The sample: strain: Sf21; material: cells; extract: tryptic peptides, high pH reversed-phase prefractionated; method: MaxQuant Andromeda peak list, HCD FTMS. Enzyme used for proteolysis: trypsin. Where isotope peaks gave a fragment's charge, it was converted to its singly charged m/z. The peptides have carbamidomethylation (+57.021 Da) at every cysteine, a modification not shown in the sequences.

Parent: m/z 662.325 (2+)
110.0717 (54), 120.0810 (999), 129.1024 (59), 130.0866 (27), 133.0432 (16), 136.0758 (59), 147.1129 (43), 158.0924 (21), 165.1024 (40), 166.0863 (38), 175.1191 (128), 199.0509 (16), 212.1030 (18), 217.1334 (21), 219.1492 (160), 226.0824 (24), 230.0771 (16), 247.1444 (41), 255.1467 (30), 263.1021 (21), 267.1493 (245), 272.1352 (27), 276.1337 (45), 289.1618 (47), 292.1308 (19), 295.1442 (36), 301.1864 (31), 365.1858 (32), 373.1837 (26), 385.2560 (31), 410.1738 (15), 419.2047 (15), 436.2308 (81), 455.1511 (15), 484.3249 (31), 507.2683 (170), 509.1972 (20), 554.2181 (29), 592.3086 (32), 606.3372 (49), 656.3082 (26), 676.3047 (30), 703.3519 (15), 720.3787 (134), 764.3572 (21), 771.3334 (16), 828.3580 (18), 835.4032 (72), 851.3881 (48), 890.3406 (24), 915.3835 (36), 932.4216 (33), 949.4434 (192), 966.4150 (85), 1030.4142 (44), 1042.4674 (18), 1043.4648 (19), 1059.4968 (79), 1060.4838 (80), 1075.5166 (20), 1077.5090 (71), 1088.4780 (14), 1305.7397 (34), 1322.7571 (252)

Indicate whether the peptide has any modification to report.
No modifications to list.

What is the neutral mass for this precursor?
Subtract 1.00728 from the m/z and multiply the result by 2: 1322.635 Da.

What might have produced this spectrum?
VFQNDNVAFNR
Match confidence: 99%

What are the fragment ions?
imm F = 120.0810; y1-NH3 = 158.0924; y1 = 175.1191; a2 = 219.1492; internal ND = 230.0771; b2 = 247.1444; y2-NH3 = 272.1352; internal FQ = 276.1337; y2 = 289.1618; y3-NH3 = 419.2047; y3 = 436.2308; y4 = 507.2683; y5 = 606.3372; y6-NH3 = 703.3519; y6 = 720.3787; y7 = 835.4032; y8-NH3 = 932.4216; y8 = 949.4434; y9-H2O = 1059.4968; y9-NH3 = 1060.4838; y9 = 1077.5090

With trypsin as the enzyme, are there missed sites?
It has none.

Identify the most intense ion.
The signal at m/z 120.0810 corresponds to imm F, namely the immonium ion of phenylalanine.